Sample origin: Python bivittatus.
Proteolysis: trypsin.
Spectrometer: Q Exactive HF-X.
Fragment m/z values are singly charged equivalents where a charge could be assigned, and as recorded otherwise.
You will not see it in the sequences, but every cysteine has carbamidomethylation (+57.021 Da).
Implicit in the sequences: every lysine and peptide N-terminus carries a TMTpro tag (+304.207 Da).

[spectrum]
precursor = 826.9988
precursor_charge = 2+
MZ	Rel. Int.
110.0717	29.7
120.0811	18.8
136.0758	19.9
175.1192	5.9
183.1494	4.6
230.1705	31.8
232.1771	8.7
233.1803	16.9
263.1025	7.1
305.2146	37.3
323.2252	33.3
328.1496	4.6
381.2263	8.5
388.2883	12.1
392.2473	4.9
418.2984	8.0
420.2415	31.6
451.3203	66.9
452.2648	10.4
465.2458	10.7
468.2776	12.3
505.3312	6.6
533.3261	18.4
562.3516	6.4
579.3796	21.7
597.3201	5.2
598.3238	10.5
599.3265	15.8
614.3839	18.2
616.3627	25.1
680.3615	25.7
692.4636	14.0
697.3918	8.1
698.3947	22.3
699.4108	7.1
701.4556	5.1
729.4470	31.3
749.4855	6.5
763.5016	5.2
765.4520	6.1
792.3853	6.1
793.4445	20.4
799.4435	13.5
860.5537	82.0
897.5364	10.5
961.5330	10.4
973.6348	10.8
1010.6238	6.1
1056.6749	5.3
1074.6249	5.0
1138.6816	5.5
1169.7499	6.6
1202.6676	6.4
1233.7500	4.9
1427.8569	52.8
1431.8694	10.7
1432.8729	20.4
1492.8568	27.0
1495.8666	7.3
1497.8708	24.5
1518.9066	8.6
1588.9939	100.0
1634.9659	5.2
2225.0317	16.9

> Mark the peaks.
{"451.3203": "y1 +K", "579.3796": "y2 +Q", "692.4636": "y3 +L", "763.5016": "y4 +A", "860.5537": "y5 +P", "973.6348": "y6 +L", "1233.7500": "y8 +LM[Oxidation]", "420.2415": "b1 +D", "533.3261": "b2 +L", "680.3615": "b3 +M[Oxidation]", "793.4445": "b4 +L", "961.5330": "b6 +PA", "1074.6249": "b7 +L", "1202.6676": "b8 +Q", "562.3516": "y2-NH3", "1056.6749": "y7-CH4SO", "616.3627": "b3-CH4SO", "729.4470": "b4-CH4SO", "897.5364": "b6-CH4SO", "1010.6238": "b7-CH4SO", "1138.6816": "b8-CH4SO", "392.2473": "a1", "505.3312": "a2", "765.4520": "a4", "305.2146": "intact tag"}

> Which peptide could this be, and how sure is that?
1) DLM[Oxidation]LPALQK, probability 0.99

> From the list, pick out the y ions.
y1, y2, y3, y4, y5, y6 and y8.

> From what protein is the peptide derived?
EIF-2-alpha kinase activator GCN1 (GCN1, A0A9F2WDM8), residues 279 to 287.